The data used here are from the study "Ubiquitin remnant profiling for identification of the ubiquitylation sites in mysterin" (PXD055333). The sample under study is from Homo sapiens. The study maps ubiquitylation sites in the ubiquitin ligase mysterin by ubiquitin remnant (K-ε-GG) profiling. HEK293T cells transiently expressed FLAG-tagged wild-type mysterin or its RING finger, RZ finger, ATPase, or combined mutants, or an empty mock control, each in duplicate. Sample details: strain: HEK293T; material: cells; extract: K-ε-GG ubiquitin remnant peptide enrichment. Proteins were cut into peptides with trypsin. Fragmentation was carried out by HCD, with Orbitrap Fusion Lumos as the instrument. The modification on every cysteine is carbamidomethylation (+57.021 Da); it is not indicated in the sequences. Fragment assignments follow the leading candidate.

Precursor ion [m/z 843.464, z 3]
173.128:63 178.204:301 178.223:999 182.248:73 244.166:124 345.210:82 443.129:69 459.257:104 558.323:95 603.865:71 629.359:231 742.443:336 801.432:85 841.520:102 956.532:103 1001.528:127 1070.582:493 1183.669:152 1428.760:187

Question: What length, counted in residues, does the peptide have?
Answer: Residue count: 24.

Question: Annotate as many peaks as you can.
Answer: 244.17 (y2+), 345.21 (y3+), 459.26 (y4+), 558.32 (y5+), 629.36 (y6+), 742.44 (y7+), 841.52 (y8+), 956.53 (y9+), 1070.58 (y10+), 1183.67 (y11+), 1428.76 (y14+), 1001.53 (b9+), 173.13 (a2+)

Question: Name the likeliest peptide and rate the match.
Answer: VTSGAK(gg)IMVVGSTINDVLAVNTPK (99%)